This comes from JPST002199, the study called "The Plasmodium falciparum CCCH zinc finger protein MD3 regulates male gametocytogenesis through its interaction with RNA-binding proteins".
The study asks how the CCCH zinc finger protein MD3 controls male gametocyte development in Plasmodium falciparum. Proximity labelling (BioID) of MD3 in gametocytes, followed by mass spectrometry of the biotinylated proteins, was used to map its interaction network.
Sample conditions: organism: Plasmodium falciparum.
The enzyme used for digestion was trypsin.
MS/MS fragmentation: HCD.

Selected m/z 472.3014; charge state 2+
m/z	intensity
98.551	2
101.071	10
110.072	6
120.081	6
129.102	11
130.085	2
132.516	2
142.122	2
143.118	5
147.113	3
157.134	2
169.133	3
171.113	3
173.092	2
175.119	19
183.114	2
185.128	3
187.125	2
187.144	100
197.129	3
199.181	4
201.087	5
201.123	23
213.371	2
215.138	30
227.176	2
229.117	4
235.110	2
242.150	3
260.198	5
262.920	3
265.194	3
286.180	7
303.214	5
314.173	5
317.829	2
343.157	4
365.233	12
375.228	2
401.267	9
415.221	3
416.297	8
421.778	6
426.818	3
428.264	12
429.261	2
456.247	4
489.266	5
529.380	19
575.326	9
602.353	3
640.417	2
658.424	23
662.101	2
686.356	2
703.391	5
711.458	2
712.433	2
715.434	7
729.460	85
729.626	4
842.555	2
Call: TLAERLLK
ID confidence: likely, 75%
Other candidates: TLAELRLK (long shot, 20%)
Observed mass: 942.588 Da
Annotation (first sequence): {"a2": 187.144, "y6": 729.460, "b2": 215.138, "y5": 658.424, "y4": 529.380, "y6^2+": 365.233, "y1-H2O": 129.102, "b3": 286.180, "y7^2+": 421.778, "int LAE": 314.173, "int AE": 201.087, "y2": 260.198, "int LL-CO": 199.181, "b2-H2O": 197.129, "y1": 147.113, "int LA": 185.128, "y4^2+": 265.194, "b4": 415.221, "int LA-CO": 157.134, "y6-NH3": 712.433, "y5-H2O": 640.417, "y1-NH3": 130.085, "int LL": 227.176, "y7": 842.555, "int AE-CO": 173.092, "y6-H2O": 711.458}